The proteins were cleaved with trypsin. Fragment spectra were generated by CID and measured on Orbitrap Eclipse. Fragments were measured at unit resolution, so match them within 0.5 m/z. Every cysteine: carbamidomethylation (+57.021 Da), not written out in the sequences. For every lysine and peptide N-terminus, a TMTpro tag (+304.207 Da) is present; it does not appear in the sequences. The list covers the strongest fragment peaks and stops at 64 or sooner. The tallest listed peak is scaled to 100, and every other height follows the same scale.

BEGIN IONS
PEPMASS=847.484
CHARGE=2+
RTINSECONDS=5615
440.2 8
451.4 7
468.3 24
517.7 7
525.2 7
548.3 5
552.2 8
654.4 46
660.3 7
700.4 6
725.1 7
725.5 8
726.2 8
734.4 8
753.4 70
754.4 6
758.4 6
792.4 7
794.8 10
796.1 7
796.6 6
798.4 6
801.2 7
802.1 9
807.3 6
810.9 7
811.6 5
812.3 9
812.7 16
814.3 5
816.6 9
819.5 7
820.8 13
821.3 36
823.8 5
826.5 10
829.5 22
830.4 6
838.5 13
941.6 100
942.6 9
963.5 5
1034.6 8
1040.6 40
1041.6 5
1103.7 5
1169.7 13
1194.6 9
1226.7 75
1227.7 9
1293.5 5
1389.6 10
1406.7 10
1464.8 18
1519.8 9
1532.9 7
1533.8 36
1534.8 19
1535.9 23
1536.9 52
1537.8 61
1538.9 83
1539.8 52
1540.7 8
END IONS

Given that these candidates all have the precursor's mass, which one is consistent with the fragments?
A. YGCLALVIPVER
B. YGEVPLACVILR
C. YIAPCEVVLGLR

The answer is B, YGEVPLACVILR. Matched b and y ions per candidate: 7 for A, 15 for B and 4 for C.

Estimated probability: 99%
Matched peaks: 941.6 (y_8), 1226.7 (y_11), 753.4 (b_4), 654.4 (b_3), 1040.6 (y_9), 468.3 (b_1), 1169.7 (y_10), 838.5 (precursor-18^2), 1406.7 (b_10), 826.5 (y_7-18), 942.6 (y_8 iso1), 1519.8 (b_11), 1227.7 (y_11 iso1), 1194.6 (b_8), 440.2 (a_1), 1034.6 (b_7), 725.5 (a_4), 660.3 (y_5), 525.2 (b_2), 754.4 (b_4 iso1), 1041.6 (y_9 iso1), 963.5 (b_6)